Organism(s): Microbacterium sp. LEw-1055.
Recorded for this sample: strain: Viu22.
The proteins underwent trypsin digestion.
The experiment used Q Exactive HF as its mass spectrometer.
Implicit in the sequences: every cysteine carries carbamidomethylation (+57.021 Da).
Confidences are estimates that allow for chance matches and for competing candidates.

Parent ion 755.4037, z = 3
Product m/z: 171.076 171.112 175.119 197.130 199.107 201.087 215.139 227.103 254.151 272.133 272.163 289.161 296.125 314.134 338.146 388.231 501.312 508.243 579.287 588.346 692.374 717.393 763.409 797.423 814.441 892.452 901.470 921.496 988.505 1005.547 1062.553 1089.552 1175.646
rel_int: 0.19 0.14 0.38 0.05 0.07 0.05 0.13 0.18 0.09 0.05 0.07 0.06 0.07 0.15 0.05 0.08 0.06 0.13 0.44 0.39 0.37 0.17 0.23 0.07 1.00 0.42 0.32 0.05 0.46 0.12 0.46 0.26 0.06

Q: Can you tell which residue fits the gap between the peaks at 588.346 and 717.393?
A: The residue matching the gap of 129.047 is glutamate (E), residue mass 129.043.

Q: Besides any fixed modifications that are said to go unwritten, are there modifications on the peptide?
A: No, nothing to report.

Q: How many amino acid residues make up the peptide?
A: Number of residues: 22.

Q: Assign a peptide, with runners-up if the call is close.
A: AVAEHAIAELGLTSSPESLVNR
How sure: 0.99

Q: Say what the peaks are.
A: y1 = 175.119, y2 = 289.161, y3 = 388.231, y4 = 501.312, y5 = 588.346, y6 = 717.393, y7 = 814.441, y8 = 901.470, y9 = 988.505, y10 = 1089.552, b2 = 171.112, b5 = 508.243, b6 = 579.287, b7 = 692.374, b8 = 763.409, b9 = 892.452, b10 = 1005.547, b11 = 1062.553, b12 = 1175.646, y2-17 = 272.133, y7-17 = 797.423, LT-18 internal = 197.130, PE-28 internal = 199.107, AE internal = 201.087, LT internal = 215.139, PE internal = 227.103, GLT-18 internal = 254.151, GLT internal = 272.163, SPE-18 internal = 296.125, SPE internal = 314.134, AEH internal = 338.146

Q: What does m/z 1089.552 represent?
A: m/z 1089.552 is assigned as y10, that is, the last 10 residues (TSSPESLVNR), charge 1+.